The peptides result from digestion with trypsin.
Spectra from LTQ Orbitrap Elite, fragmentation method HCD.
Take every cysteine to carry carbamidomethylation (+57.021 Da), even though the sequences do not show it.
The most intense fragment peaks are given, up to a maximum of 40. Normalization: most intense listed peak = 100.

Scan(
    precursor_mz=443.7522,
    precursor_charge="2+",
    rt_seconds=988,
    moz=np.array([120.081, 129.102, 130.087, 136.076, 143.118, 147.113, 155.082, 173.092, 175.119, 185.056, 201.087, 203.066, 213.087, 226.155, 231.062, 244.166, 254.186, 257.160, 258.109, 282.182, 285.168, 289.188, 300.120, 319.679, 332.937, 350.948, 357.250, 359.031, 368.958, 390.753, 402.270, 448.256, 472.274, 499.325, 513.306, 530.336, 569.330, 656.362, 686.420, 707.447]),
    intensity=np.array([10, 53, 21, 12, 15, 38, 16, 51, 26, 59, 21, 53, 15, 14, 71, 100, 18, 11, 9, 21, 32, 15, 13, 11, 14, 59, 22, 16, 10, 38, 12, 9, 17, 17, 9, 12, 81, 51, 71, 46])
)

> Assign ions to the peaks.
y(1) 147.113, y(3) 289.188, y(4) 402.270, y(7) 686.420, b(2) 201.087, b(3) 258.109, y(1)-H2O 129.102, y(1)-NH3 130.087, y(5)-NH3 513.306, a(2) 173.092

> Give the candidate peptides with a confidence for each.
AQ(+0.98)GVQLAAK
Chance of being right: 98%
Alternatives: nothing close

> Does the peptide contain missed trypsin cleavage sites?
No site was missed.

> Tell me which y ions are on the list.
y1, y3, y4 and y7.

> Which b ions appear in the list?
b2 and b3.

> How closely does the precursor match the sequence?
Expected m/z 443.7533; deviation -2.4 ppm.